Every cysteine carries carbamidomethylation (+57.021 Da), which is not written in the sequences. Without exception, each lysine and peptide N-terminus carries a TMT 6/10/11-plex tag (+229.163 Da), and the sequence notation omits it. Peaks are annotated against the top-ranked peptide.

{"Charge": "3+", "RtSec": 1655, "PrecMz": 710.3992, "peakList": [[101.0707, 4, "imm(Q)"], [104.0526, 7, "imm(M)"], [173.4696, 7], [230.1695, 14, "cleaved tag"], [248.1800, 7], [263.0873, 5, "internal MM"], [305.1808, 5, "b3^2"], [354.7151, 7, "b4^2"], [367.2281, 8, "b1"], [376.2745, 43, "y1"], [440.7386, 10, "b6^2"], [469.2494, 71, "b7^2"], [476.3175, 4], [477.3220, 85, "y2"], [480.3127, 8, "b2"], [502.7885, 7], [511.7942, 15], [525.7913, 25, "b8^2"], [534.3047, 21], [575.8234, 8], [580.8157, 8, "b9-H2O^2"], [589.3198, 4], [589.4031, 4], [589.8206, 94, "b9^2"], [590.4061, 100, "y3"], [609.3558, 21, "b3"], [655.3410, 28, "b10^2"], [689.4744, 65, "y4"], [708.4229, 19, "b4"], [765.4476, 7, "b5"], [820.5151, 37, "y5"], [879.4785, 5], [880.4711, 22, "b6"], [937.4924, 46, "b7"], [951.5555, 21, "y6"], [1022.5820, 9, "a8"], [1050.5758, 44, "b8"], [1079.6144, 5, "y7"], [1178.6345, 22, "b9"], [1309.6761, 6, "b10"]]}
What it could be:
1. HIEVGDGLQMMVITK | 99%
PTMs: only the fixed ones; Error: -1.5 ppm; Protein match: Putative proteasome protein (CTHT_0010260, G0S0J7); Protein positions: 238-252; Neutral mass: 2128.176 Da; Stretches of unproven order: none

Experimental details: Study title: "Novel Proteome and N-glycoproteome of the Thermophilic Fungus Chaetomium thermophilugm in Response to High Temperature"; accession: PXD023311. organism=Thermochaetoides thermophila. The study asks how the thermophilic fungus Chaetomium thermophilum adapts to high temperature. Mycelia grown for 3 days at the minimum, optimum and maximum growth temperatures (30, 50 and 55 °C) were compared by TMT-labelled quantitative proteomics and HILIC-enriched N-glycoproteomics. Recorded for this sample: strain: CGMCC 3.17990; material: mycelium; medium: CCM medium; time: 3 days growth; temperature: 30, 50 and 55 °C mixed in one TMT set; fraction: 10. enzyme=trypsin. Mass spectrometer Q Exactive Plus, fragmentation HCD.